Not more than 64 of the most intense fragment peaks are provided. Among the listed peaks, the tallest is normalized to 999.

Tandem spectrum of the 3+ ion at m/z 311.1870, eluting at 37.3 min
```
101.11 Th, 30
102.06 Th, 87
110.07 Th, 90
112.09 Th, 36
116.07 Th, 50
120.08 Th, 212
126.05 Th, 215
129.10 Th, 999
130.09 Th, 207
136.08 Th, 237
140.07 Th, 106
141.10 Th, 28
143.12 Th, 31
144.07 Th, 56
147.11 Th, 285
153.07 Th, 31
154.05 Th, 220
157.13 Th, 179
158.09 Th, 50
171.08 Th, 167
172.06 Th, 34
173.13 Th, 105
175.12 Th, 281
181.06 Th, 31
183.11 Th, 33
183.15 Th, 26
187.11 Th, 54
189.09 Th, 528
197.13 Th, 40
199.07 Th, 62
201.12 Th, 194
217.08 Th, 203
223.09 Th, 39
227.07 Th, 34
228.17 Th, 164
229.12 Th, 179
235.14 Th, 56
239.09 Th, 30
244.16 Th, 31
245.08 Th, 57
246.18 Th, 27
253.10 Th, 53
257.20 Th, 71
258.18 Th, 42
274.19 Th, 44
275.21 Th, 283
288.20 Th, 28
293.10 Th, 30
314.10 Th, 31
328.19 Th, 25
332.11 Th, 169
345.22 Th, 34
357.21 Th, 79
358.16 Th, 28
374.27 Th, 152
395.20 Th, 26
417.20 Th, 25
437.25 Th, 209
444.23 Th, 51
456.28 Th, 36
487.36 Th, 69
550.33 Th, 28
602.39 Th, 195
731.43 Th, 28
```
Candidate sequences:
#1 LSEDIVKK (firm)
Chemical formula: C41H74N10O14
Calculated monoisotopic mass: 930.5386 Da
Explained intensity: 43%
Backbone bonds with an ion: 6 of 7
Precursor neutral mass: 930.539 Da
Marked peaks:
ion	m/z
y1	147.11
y2	275.21
y3	374.27
y4	487.36
y5	602.39
y6	731.43
b2	201.12
y1-18	129.10
y1-17	130.09
y2-18	257.20
y2-17	258.18
y6-18^2	357.21
b2-18	183.11
a2	173.13
int. SED-18	314.10
int. DIV	328.19
int. SED	332.11
int. EDI	358.16
int. DIVK	456.28
Imm-K	101.11
Imm-E	102.06

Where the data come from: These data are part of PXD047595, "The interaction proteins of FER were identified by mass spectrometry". Organism: Arabidopsis thaliana. The sample was digested using trypsin. The fragmentation method was HCD, and the measurements were made on Q Exactive Plus.